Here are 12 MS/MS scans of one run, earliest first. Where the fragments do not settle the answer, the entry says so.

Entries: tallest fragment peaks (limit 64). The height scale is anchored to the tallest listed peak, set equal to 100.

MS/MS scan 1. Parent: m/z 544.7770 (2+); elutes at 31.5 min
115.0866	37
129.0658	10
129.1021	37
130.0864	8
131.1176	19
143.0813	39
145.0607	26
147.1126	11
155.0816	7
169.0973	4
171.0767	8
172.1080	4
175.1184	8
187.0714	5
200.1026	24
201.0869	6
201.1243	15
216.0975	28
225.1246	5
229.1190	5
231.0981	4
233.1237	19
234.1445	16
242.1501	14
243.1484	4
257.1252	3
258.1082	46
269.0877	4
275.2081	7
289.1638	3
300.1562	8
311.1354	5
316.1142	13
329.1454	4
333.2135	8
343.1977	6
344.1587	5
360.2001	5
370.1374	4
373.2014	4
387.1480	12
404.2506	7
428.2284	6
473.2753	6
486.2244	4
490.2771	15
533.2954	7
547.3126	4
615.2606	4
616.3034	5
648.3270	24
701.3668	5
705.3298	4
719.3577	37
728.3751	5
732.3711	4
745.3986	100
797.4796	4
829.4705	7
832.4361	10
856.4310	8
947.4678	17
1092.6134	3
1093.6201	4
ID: SGAQPGTPAFR, likely, 65%
Interpreted peaks: b(2) (145.0607), y(1) (175.1184), b(3) (216.0975), internal GAQ (257.1252), b(4) (344.1587), y(7)(2+) (373.2014), y(8)-H2O(2+) (428.2284), y(4) (490.2771), y(7)-NH3 (728.3751), y(7) (745.3986), y(8)-NH3 (856.4310)

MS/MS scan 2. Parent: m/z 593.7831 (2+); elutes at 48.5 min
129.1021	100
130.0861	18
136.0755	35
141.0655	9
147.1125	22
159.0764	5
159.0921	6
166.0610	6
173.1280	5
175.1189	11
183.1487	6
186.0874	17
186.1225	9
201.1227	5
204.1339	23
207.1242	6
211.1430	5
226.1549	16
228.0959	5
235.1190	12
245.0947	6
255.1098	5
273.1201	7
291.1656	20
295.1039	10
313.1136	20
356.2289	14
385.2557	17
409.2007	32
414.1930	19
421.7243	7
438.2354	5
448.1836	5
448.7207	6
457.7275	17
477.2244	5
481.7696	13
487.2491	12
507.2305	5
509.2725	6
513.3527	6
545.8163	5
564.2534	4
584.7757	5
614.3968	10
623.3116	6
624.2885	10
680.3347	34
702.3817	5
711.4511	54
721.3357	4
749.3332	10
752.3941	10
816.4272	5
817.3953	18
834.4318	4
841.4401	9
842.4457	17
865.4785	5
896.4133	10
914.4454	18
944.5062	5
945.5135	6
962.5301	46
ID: FGIAFC(+57.02)EASGK, toss-up, 45%
Interpreted peaks: y(1)-H2O (129.1021), y(1)-NH3 (130.0861), y(1) (147.1125), y(2)-H2O (186.1225), y(2) (204.1339), y(3) (291.1656), prec-H2O(2+) (584.7757), b(8) (896.4133)

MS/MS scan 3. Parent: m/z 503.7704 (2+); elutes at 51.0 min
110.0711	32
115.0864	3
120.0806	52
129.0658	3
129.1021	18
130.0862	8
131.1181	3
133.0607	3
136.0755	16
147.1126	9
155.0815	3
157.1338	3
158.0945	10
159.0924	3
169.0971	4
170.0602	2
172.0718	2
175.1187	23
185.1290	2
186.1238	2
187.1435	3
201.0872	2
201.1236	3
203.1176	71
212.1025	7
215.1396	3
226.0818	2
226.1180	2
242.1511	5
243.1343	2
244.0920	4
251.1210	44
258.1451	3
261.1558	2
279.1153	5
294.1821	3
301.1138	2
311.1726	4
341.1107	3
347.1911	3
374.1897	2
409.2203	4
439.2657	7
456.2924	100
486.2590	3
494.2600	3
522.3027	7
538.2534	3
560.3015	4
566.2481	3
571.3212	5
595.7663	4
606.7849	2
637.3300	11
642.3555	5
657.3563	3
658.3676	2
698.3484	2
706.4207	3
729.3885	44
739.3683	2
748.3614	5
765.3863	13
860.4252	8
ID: GAIQDLAYR, very likely, 90%
Elemental formula: C44H71N13O14
Calculated mass: 1005.5243 Da
Share of listed intensity explained: 16%
Interpreted peaks: b(2) (129.0658), Y immonium (136.0755), y(1)-NH3 (158.0945), y(1) (175.1187), b(3) (242.1511), y(6)-H2O(2+) (374.1897), y(3) (409.2203), y(4) (522.3027), y(5) (637.3300), y(6)-NH3 (748.3614), y(6) (765.3863)
Probably co-isolated: FMSADPALR [z=2] - b(2) (279.1153), y(4) (456.2924), y(5) (571.3212), y(6) (642.3555), y(7) (729.3885), y(8) (860.4252)

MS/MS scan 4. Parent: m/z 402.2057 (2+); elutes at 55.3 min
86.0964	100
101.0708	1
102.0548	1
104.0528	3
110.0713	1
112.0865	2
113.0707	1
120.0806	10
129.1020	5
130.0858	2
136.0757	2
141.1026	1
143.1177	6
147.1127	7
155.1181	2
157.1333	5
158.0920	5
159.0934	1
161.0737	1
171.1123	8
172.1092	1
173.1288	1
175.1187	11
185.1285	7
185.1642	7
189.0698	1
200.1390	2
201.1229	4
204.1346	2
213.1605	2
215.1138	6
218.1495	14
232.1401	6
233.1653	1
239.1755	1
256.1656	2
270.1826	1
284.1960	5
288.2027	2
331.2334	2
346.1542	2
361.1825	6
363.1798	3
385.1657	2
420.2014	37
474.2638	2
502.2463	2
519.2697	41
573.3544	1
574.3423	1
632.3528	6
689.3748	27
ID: (-17.03)-QAFIEGR, toss-up, 55%
Interpreted peaks: L/I immonium (86.0964), Q immonium (101.0708), E immonium (102.0548), R-NH3 immonium (112.0865), F immonium (120.0806), y(1)-NH3 (158.0920), y(1)-NH3 iso1 (159.0934), y(1) (175.1187), y(2)-NH3 (215.1138), y(2) (232.1401), y(3) (361.1825), y(4) (474.2638)

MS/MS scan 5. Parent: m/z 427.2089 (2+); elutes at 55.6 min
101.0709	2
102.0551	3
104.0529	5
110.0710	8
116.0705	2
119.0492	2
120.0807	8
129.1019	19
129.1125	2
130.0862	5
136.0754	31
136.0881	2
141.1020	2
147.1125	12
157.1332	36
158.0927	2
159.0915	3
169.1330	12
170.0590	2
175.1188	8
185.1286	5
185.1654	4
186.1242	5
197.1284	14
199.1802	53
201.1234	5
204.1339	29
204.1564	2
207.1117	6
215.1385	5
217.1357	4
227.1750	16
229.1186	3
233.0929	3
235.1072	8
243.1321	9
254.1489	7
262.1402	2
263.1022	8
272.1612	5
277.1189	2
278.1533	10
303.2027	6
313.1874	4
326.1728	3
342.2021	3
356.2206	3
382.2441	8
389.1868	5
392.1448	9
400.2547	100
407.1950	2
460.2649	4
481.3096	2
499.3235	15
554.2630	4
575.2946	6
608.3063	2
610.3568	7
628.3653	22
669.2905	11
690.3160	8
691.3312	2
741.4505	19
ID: AIDFEMK, very likely, 90%
Elemental formula: C38H60N8O12S
Calculated mass: 852.4051 Da
Share of listed intensity explained: 21%
Interpreted peaks: E immonium (102.0551), M immonium (104.0529), F immonium (120.0807), y(1)-H2O (129.1019), y(1)-NH3 (130.0862), y(1) (147.1125), a(2) (157.1332), b(2) (185.1286), a(3) (272.1612), y(2) (278.1533), y(3)-H2O (389.1868), y(3) (407.1950), y(4) (554.2630), y(5) (669.2905)

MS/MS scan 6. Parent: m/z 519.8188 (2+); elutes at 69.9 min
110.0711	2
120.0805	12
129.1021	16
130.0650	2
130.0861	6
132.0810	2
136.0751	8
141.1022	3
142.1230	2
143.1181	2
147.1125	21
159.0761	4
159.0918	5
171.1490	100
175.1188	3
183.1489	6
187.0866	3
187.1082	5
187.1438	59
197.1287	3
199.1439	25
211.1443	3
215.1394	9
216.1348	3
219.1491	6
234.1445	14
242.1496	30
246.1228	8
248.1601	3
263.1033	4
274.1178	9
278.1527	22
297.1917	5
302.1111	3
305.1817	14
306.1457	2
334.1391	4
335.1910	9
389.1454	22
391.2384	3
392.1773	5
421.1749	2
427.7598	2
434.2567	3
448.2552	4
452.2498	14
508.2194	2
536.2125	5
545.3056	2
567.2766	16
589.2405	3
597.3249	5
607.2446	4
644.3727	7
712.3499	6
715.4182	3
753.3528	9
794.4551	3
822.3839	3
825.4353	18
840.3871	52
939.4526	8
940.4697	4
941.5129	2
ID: LAPLVEQIR, toss-up, 55%
Interpreted peaks: y(1) (175.1188), y(7)(2+) (427.7598), y(4) (545.3056), y(5) (644.3727)

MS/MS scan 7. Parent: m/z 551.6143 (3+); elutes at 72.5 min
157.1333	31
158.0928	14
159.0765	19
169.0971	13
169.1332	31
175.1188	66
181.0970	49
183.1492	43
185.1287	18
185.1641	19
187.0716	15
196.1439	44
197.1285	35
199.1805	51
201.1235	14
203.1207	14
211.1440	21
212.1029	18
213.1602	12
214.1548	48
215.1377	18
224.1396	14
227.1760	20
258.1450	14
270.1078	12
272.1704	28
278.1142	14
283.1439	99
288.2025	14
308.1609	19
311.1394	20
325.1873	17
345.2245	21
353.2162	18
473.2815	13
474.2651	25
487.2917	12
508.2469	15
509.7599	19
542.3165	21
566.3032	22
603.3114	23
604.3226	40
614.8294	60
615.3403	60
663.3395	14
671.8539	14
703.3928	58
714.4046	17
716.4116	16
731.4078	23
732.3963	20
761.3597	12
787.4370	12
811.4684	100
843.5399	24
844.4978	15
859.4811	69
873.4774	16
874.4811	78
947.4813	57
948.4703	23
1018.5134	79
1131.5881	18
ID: no peptide assigned

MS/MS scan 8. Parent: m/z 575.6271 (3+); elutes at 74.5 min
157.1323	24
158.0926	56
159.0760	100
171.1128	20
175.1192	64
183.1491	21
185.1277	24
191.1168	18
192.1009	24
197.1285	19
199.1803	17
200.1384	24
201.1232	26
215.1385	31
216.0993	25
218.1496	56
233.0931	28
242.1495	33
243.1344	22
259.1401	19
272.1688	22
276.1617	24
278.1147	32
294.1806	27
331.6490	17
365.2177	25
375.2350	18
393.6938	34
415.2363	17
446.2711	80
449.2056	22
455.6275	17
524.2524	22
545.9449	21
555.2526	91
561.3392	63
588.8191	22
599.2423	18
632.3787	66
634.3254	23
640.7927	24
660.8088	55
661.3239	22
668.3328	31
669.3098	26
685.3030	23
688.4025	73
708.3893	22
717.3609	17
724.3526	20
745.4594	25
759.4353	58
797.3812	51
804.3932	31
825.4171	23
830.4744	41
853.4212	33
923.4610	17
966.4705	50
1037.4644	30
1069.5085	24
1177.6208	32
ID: KFASEATC(+57.02)AALEAVTR, near certain, 99%
Elemental formula: C73H121N21O25S
Calculated mass: 1723.8563 Da
Share of listed intensity explained: 25%
Interpreted peaks: y(1)-NH3 (158.0926), y(1) (175.1192), b(2)-NH3 (259.1401), y(2) (276.1617), y(3) (375.2350), y(4) (446.2711), b(6) (634.3254), y(6) (688.4025), b(7)-H2O (717.3609), y(7) (759.4353), y(8) (830.4744), b(10) (1037.4644)

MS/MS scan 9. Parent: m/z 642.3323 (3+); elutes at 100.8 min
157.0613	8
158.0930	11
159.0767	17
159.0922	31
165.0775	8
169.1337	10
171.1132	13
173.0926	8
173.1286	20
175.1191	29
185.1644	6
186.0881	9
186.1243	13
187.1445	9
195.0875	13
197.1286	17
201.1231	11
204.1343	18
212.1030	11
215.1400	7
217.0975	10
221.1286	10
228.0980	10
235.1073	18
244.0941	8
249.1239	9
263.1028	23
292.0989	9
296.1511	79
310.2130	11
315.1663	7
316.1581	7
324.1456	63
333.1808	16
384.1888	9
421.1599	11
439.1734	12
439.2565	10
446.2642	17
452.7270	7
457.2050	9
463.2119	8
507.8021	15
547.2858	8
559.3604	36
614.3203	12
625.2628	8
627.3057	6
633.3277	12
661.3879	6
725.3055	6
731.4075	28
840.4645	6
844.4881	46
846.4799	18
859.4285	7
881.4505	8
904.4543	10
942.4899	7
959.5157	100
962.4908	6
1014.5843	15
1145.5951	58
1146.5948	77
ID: unknown

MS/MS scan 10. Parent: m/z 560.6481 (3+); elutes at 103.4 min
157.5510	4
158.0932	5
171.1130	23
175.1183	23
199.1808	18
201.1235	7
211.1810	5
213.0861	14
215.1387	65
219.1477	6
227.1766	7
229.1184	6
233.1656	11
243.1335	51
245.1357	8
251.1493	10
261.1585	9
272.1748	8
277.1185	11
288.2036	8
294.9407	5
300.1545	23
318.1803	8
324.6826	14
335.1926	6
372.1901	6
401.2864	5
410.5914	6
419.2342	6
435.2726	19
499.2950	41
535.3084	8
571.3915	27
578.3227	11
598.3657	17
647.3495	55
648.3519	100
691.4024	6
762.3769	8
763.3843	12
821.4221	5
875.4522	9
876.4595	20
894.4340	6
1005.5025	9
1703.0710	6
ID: no reliable match

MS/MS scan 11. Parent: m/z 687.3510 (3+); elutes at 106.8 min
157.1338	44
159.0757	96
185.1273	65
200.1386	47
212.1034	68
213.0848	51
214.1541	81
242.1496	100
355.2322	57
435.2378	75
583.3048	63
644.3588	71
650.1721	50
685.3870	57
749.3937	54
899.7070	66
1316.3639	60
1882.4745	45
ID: no reliable match

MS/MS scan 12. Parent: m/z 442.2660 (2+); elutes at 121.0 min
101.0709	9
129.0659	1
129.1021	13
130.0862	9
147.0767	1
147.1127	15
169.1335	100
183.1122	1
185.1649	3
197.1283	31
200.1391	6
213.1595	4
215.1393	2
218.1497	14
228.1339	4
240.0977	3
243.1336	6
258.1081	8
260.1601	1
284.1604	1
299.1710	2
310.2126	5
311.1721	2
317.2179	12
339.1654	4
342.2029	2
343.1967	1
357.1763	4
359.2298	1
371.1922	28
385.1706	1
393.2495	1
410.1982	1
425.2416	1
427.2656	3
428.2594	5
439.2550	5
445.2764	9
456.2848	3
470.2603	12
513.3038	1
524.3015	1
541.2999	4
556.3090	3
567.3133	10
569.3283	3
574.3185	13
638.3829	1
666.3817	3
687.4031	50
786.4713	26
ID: DIAPGLVAK, toss-up, 40%
Interpreted peaks: y(1)-H2O (129.1021), y(1)-NH3 (130.0862), y(1) (147.1127), y(2)-H2O (200.1391), y(2) (218.1497), y(3) (317.2179), b(6) (567.3133), y(7)-NH3 (638.3829), b(7) (666.3817)

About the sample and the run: The sample material stems from Cupriavidus metallidurans CH34. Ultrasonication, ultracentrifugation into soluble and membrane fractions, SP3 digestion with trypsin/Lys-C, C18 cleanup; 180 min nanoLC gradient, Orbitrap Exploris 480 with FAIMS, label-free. Sample conditions: medium: Tris-buffered mineral salt medium with sodium gluconate. The proteins underwent trypsin digestion. Precursors were fragmented using HCD; instrument: Orbitrap Exploris 480.